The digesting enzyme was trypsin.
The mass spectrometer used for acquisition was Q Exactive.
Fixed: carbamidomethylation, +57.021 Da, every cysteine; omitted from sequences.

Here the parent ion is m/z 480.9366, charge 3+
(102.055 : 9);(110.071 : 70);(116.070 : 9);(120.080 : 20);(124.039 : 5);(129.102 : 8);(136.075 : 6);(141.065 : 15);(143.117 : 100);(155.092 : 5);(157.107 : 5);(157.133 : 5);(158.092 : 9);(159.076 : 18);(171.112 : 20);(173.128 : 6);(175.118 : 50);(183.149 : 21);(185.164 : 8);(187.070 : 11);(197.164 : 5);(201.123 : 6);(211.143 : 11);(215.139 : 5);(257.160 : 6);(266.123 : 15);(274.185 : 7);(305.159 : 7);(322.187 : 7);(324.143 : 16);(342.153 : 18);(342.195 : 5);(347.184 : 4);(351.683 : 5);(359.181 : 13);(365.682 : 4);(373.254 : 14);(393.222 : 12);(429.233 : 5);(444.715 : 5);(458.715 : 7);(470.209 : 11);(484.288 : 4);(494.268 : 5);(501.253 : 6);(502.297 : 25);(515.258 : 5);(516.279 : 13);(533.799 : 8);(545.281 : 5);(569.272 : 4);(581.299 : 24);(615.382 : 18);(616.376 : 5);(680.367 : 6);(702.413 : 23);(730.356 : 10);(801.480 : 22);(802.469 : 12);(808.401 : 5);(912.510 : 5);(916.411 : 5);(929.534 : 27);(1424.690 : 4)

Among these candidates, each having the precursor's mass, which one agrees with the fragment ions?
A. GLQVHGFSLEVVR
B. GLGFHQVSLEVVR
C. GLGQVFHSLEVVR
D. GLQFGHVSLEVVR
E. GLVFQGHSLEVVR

B
Totals of matched b and y ions: 7 for A, 10 for B, 7 for C, 8 for D and 7 for E.

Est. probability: 99%
Ion assignments: 102.055: imm. E, 110.071: imm. H, 120.080: imm. F, 143.117: a2, 157.107: y1-H2O, 158.092: y1-NH3, 171.112: b2, 173.128: internal-SL-CO, 175.118: y1, 201.123: internal-SL, 257.160: y2-NH3, 266.123: internal-HQ, 274.185: y2, 342.153: internal-GFH, 373.254: y3, 429.233: internal-VSLE, 470.209: internal-GFHQ, 484.288: y4-H2O, 502.297: y4, 533.799: y9++, 615.382: y5, 702.413: y6, 801.480: y7, 808.401: b8-H2O, 912.510: y8-NH3, 929.534: y8
Another precursor seems to contribute: GEIAAHAEHLPLVSTAFR (4+, m/z 480.51): 187.070: b2, 322.187: y2, 393.222: y3, 494.268: y4, 581.299: y5, 680.367: y6